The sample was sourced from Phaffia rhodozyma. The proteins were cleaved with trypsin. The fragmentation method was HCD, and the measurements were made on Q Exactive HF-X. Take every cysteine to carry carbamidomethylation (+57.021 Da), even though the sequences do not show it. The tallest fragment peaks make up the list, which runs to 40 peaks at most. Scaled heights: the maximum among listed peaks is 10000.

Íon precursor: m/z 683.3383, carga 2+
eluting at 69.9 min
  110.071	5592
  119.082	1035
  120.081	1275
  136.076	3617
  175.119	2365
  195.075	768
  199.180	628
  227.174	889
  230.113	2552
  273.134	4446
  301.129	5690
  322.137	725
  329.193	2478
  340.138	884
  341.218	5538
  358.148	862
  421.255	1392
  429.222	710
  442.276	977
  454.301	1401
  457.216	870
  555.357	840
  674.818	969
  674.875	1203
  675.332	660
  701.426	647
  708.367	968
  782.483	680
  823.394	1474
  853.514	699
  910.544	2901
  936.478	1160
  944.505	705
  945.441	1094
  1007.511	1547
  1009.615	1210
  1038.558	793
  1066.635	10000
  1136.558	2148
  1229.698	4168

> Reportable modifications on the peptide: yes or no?
None to report.

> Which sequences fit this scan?
1. TQEAIDVFEASR	firm, 99%

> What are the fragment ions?
* 120.081 = imm F
* 175.119 = y1
* 230.113 = b2
* 674.818 = precursor-NH3²⁺
* 708.367 = y6
* 823.394 = y7
* 936.478 = y8
* 1007.511 = y9
* 1136.558 = y10